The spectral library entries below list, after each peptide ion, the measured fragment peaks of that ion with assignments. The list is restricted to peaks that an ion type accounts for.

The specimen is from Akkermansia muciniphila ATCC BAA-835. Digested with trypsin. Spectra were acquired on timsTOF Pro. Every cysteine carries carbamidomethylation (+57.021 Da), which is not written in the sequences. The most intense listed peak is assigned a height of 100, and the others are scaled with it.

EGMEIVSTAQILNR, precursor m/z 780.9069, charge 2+
```
[261.09 7] [internal ME]
[300.10 3] [b3-H2O]
[318.11 7] [b3]
[402.25 13] [y3]
[429.14 15] [b4-H2O]
[431.20 3] [internal GMEI]
[447.15 42] [b4]
[515.33 13] [y4]
[532.24 15] [a5]
[542.23 16] [b5-H2O]
[560.24 26] [b5]
[626.37 5] [y5-NH3]
[631.31 10] [a6]
[641.30 8] [b6-H2O]
[643.39 29] [y5]
[659.30 28] [b6]
[714.42 26] [y6]
[728.33 5] [b7-H2O]
[746.34 5] [b7]
[815.47 19] [y7]
[902.50 75] [y8]
[1001.57 61] [y9]
[1114.67 8] [y10]
[1560.80 100] [precursor]
```
Match confidence: very high, 99%

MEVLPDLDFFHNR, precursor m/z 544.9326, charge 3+
```
[233.10 7] [a2]
[261.09 30] [b2]
[289.16 4] [y2]
[360.16 26] [b3]
[360.68 3] [y5++]
[426.22 10] [y3]
[441.20 12] [internal PDLD]
[455.23 3] [b4-H2O]
[473.24 8] [b4]
[523.25 5] [y8-H2O++]
[539.26 3] [precursor-NH3+++]
[572.27 6] [y9-NH3++]
[573.29 26] [y4]
[580.78 100] [y9++]
[628.81 3] [y10-NH3++]
[686.86 5] [y11++]
[720.35 27] [y5]
[742.36 3] [y12-H2O++]
[835.38 41] [y6]
[931.45 2] [y7-NH3]
[948.47 32] [y7]
[1063.49 16] [y8]
[1160.54 12] [y9]
[1273.63 57] [y10]
[1501.74 12] [y12]
```
Match confidence: very high, 99%

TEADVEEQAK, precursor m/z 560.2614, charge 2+
```
[203.10 6] [a2]
[231.10 24] [b2]
[302.13 10] [b3]
[328.20 3] [y3-H2O]
[344.14 4] [internal DVE]
[346.21 4] [y3]
[399.15 4] [b4-H2O]
[409.70 1] [y7++]
[415.18 2] [internal EADV]
[417.16 12] [b4]
[457.24 2] [y4-H2O]
[475.25 13] [y4]
[498.22 3] [b5-H2O]
[509.74 2] [y9++]
[516.22 4] [b5]
[604.29 35] [y5]
[703.36 30] [y6]
[818.39 46] [y7]
[871.41 4] [y8-H2O]
[872.39 3] [y8-NH3]
[889.42 100] [y8]
[1000.46 3] [y9-H2O]
[1018.46 4] [y9]
[1119.51 28] [precursor]
```
Match confidence: very high, 99%

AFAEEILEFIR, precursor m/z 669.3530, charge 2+
```
[219.11 23] [b2]
[243.13 5] [internal EI]
[288.21 23] [y2]
[290.15 6] [b3]
[330.13 33] [internal AEE]
[372.17 13] [internal EEI]
[390.20 9] [internal LEF]
[477.19 12] [internal FAEE]
[520.24 9] [a5]
[524.79 9] [y8++]
[548.23 11] [b5]
[551.30 6] [y9-H2O++]
[560.30 6] [y9++]
[564.31 83] [y4]
[625.33 9] [y10-NH3++]
[660.35 8] [precursor-H2O++]
[677.40 100] [y5]
[790.48 60] [y6]
[919.52 57] [y7]
[1119.61 33] [y9]
```
Match confidence: high, 90%

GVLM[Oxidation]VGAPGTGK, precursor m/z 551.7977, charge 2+
```
[270.18 9] [b3]
[305.18 4] [y3]
[362.20 3] [y4]
[408.70 3] [y9-NH3++]
[417.21 34] [b4]
[441.24 13] [y5-H2O]
[452.28 3] [b5-CH4SO]
[459.26 63] [y5]
[488.29 10] [a5]
[516.28 16] [b5]
[519.80 8] [precursor-CH4SO++]
[530.29 14] [y6]
[543.28 8] [precursor-NH3++]
[587.31 100] [y7]
[616.35 5] [a7]
[644.35 4] [b7]
[686.38 67] [y8]
[769.41 8] [y9-CH4SO]
[815.40 3] [y9-H2O]
[833.41 25] [y9]
[882.50 15] [y10-CH4SO]
[946.50 49] [y10]
```
Match confidence: very high, 99%